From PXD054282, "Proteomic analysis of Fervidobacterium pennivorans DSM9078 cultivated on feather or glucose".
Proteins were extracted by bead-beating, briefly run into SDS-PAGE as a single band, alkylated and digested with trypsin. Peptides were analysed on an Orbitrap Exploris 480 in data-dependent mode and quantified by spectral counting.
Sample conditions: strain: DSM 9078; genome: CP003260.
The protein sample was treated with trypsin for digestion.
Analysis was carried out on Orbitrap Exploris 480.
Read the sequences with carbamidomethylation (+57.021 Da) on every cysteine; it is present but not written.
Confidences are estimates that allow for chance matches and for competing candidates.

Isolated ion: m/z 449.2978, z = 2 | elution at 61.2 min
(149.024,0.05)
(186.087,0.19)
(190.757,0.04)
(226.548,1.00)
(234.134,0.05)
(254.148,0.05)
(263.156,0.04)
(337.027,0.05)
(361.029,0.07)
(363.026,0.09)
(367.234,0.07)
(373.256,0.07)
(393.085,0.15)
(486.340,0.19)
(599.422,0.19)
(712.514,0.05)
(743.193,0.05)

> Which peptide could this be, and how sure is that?
#1 ANLLIVVR: 99%

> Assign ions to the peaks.
y4 at 486.34; b2 at 186.09; y5 at 599.42; y3 at 373.26; y6 at 712.51